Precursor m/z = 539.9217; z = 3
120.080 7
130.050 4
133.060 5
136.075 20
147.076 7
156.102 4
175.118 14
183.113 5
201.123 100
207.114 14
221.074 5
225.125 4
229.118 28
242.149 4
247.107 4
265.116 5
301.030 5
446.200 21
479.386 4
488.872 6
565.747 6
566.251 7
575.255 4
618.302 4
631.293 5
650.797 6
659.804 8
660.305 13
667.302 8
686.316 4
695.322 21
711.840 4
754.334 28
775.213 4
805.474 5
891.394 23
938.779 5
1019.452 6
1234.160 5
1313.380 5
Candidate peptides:
  DLAGLEGAHSTEFDR, probability 99%
Molecular formula: C68H104N20O26
Theoretical neutral mass: 1616.7431 Da
Error: +0.1 ppm
Explained intensity: 67%
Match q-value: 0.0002
Source protein: CTP synthase (pyrG, A0A2K8UBS0)
Organism: Candidatus Thiodictyon
Measured neutral mass: 1616.743 Da
Order not fixed by the main ion series: D1-L2, L5-E6, G7-A8, E12-D14
Peaks accounted for:
120.080 7 (imm. F)
130.050 4 (n/a)
133.060 5 (n/a)
136.075 20 (n/a)
147.076 7 (n/a)
156.102 4 (n/a)
175.118 14 (y1+)
183.113 5 (n/a)
201.123 100 (a2+)
207.114 14 (n/a)
221.074 5 (n/a)
225.125 4 (n/a)
229.118 28 (b2+)
242.149 4 (int. LAG)
247.107 4 (n/a)
265.116 5 (n/a)
301.030 5 (n/a)
446.200 21 (y7++)
479.386 4 (n/a)
488.872 6 (n/a)
565.747 6 (y10-H2O++)
566.251 7 (y4+)
575.255 4 (n/a)
618.302 4 (n/a)
631.293 5 (y11++)
650.797 6 (y12-H2O++)
659.804 8 (y12++)
660.305 13 (n/a)
667.302 8 (y5+)
686.316 4 (y13-H2O++)
695.322 21 (y13++)
711.840 4 (n/a)
754.334 28 (y6+)
775.213 4 (n/a)
805.474 5 (n/a)
891.394 23 (y7+)
938.779 5 (n/a)
1019.452 6 (y9+)
1234.160 5 (n/a)
1313.380 5 (n/a)

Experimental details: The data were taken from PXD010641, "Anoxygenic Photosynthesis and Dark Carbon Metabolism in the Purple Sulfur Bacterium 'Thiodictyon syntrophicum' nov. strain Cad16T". Organism: Candidatus Thiodictyon syntrophicum str. Cad16. Conditions of this sample: strain: Cad16T; genome: GCA_002813775.1; material: cells from in situ dialysis bag culture; medium: autotrophic Pfennig's medium II; setting: Lake Cadagno chemocline, in situ. The protein sample was treated with trypsin for digestion. These are HCD spectra acquired on Q Exactive.